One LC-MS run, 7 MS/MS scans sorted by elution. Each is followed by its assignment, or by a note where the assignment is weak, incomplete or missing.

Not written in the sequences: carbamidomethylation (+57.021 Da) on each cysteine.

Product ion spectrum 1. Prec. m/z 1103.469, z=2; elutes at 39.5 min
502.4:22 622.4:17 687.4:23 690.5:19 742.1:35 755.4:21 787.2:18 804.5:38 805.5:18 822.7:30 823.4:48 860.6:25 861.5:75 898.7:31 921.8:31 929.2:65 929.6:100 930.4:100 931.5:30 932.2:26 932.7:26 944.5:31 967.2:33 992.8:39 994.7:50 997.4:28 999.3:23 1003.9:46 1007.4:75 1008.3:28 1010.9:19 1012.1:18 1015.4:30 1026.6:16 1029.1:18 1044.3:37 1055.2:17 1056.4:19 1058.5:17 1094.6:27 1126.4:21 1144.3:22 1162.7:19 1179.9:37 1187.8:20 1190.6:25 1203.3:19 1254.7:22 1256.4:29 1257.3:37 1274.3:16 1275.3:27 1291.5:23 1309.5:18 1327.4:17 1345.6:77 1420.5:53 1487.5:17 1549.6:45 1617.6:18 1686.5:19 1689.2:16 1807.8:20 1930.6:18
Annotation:
m/z 502.4: y4
m/z 690.5: y6 +TS
m/z 804.5: y8 +GG
m/z 861.5: y9 +G
m/z 932.2: y10 +A
m/z 1162.7: y12 +ET
m/z 1291.5: y13 +E
m/z 1420.5: y14 +E
m/z 1549.6: y15 +E
m/z 1807.8: y17 +EE
m/z 1003.9: y20++ +AGA
m/z 1044.3: b10
m/z 1274.3: b12 +ET
m/z 1345.6: b13 +A
m/z 1617.6: b17
m/z 1930.6: b20 +SPE
m/z 1015.4: y11-H2O
m/z 1026.6: b10-H2O
m/z 1256.4: b12-H2O
m/z 1327.4: b13-H2O
m/z 1686.5: b18-H2O
m/z 1094.6: parent-H2O++
m/z 805.5: y8 M+1
Possible identities:
1. AQAGAEEEEEETAGGGTSPETR (high, 99%)
Intensity explained: 35%

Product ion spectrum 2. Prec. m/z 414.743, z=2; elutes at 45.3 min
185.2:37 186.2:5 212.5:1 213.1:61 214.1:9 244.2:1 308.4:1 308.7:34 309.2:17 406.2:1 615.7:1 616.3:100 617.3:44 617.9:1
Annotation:
m/z 616.3: y6
m/z 308.7: y6++
m/z 213.1: b2 +LV
m/z 185.2: a2
m/z 617.3: y6 M+1
Possible identities:
1. LVPSLDGK (low, 60%)

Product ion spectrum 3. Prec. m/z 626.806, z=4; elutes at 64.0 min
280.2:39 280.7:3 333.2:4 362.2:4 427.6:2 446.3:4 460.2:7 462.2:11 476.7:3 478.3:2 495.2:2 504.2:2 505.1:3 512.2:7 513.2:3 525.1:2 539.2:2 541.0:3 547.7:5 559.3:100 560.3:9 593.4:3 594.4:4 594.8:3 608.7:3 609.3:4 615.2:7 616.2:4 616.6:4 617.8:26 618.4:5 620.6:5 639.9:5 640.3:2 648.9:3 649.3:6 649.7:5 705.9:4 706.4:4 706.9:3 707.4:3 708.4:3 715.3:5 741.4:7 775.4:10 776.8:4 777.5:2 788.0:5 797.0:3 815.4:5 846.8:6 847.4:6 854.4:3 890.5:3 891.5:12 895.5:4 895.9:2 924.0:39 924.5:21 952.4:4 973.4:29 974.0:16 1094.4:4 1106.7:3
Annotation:
m/z 333.2: y3 +SAR
m/z 462.2: y4 +E
m/z 559.3: y5 +P
m/z 280.2: y5++
m/z 715.3: y7 +GV
m/z 705.9: y13++
m/z 741.4: y14++ +A
m/z 952.4: b9
m/z 1094.4: b11 +AA
m/z 895.5: b17++
m/z 924.0: b18++ +G
m/z 973.4: b19++ +V
m/z 560.3: y5 M+1
Possible identities:
1. AADEEAHEVAAGQKPWVGVPESAR (high, 99%)
Intensity explained: 50%

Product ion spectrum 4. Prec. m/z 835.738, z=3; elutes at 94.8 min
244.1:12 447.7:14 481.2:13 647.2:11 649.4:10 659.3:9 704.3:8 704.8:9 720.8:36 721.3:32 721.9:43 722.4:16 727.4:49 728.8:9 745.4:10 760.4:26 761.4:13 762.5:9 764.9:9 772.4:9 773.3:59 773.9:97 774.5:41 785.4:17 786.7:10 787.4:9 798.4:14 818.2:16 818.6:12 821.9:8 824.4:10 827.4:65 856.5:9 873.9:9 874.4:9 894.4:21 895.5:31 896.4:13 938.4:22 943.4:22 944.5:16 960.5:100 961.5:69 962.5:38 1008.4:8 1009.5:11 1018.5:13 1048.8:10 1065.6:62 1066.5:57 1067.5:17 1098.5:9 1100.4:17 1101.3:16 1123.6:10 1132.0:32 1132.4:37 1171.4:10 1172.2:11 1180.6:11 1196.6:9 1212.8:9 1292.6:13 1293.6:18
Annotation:
m/z 894.4: y7
m/z 1008.4: y8 +N
m/z 1065.6: y9 +G
m/z 1292.6: y11 +NI
m/z 647.2: y11++
m/z 773.3: y14++ +GPV
m/z 873.9: y16++ +TV
m/z 1196.6: y21++
m/z 760.4: b6
m/z 960.5: b8 +TV
m/z 720.8: b13++
m/z 943.4: b8-NH3
m/z 761.4: b6 M+1
m/z 944.5: b8-NH3 M+1
m/z 961.5: b8 M+1
Possible identities:
1. LM(ox)NQEQTVGPVNIGNPCEFTIK (fairly high, 90%)
Intensity explained: 33%

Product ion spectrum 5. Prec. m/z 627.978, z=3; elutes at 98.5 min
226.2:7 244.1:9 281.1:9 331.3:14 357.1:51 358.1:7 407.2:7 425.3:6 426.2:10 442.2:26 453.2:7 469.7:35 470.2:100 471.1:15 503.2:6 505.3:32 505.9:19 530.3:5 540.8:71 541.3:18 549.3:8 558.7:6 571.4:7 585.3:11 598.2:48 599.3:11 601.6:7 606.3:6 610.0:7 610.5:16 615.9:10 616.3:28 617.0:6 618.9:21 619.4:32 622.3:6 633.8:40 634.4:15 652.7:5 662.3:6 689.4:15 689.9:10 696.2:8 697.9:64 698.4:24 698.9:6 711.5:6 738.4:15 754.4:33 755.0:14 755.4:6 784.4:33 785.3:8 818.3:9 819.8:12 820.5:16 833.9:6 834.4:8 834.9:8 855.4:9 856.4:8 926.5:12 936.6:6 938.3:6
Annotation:
m/z 331.3: y3 +PSK
m/z 530.3: y5 +AQ
m/z 601.6: y6 +A
m/z 738.4: y7 +H
m/z 426.2: y8++ +L
m/z 469.7: y9++ +S
m/z 505.3: y10++ +A
m/z 540.8: y11++ +A
m/z 633.8: y12++ +W
m/z 697.9: y13++ +Q
m/z 754.4: y14++ +L
m/z 819.8: y15++ +M
m/z 585.3: y16+++ +N
m/z 244.1: b2 +EN
m/z 616.3: b5 +MLQ
m/z 226.2: b2-H2O
m/z 357.1: b3-H2O
m/z 598.2: b5-H2O
m/z 784.4: b6-H2O
m/z 855.4: b7-H2O
m/z 926.5: b8-H2O
m/z 785.3: b6-H2O M+1
Possible identities:
1. ENMLQWAASLHAAQPSK (high, 99%)
Intensity explained: 51%

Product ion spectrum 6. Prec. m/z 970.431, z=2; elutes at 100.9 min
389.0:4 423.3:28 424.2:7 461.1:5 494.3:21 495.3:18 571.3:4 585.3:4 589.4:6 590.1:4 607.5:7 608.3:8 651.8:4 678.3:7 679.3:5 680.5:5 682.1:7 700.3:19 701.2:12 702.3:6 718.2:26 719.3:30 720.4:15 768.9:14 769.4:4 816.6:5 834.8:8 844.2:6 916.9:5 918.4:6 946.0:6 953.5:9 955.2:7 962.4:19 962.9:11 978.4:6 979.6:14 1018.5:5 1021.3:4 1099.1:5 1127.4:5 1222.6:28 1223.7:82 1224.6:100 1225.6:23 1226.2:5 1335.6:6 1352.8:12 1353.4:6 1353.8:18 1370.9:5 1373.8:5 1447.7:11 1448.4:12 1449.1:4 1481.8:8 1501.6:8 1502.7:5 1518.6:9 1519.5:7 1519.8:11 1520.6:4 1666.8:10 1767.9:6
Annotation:
m/z 423.3: y3 +FTR
m/z 494.3: y4 +A
m/z 607.5: y5 +L
m/z 678.3: y6 +A
m/z 978.4: y9 +GNE
m/z 1222.6: y11 +PF
m/z 1666.8: y15
m/z 718.2: b7
m/z 962.4: b9 +PF
m/z 589.4: y5-H2O
m/z 571.3: b6-H2O
m/z 700.3: b7-H2O
m/z 424.2: y3 M+1
Possible identities:
1. DTGADEEPFGNEALAFTR (fairly high, 90%)
Intensity explained: 24%

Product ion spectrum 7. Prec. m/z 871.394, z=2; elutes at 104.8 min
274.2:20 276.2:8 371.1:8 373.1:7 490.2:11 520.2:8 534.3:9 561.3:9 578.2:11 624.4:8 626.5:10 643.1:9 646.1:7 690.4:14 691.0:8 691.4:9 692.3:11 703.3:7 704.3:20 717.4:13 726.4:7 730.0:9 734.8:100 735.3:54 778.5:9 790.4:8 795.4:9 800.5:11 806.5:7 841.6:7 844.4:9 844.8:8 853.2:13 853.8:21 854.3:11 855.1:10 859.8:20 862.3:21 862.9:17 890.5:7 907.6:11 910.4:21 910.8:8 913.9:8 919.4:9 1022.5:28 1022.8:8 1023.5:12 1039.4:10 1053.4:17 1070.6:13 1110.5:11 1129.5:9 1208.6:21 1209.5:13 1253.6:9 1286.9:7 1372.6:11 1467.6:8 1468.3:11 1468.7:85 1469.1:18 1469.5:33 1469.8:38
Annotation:
m/z 578.2: y5
m/z 778.5: y7 +SI
m/z 907.6: y8 +E
m/z 1022.5: y9 +D
m/z 1208.6: y10 +W
m/z 1468.7: y12 +PY
m/z 734.8: y12++
m/z 274.2: b2 +CL
m/z 371.1: b3 +P
m/z 534.3: b4 +Y
m/z 561.3: y5-NH3
m/z 890.5: y8-NH3
m/z 703.3: b5-NH3
m/z 692.3: a5
m/z 862.3: parent-H2O++
m/z 1209.5: y10 M+1
Possible identities:
1. CLPYWDESICSALK (high, 99%)
Intensity explained: 38%

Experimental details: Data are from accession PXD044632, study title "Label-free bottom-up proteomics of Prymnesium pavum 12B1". Species sampled: Prymnesium parvum. Sample details: strain: 12B1; material: lyophilized cell pellet; extract: tryptic peptides (urea/SDS lysate). Proteolysis: trypsin. Tandem mass spectra were obtained on Orbitrap Fusion by means of CID fragmentation. Fragment masses are of low resolution, good to about 0.5 m/z.